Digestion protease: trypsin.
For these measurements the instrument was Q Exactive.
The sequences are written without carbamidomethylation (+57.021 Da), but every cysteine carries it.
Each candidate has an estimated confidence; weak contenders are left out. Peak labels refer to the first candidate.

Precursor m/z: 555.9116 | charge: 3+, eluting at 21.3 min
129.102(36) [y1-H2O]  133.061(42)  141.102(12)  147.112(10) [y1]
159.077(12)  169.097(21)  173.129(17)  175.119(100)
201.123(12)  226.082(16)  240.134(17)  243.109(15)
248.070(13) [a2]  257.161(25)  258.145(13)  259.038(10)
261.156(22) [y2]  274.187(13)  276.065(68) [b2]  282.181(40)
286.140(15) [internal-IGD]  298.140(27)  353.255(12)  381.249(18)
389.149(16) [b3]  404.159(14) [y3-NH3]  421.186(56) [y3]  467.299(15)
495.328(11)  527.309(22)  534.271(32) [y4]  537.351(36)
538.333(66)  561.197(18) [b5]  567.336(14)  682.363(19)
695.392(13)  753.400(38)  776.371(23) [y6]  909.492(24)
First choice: DCIGDVTENQICNK
Estimated probability: 0.99
PTMs: only the fixed ones | Chemical formula: C65H108N20O27S2 | Precursor error: -0.3 ppm | Cleavages seen: 8 of 13 | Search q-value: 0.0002 | Measured neutral mass: 1664.713 Da | Order not fixed by the main ion series: D1-C2, G4-D5, V6-E8, N9-Q10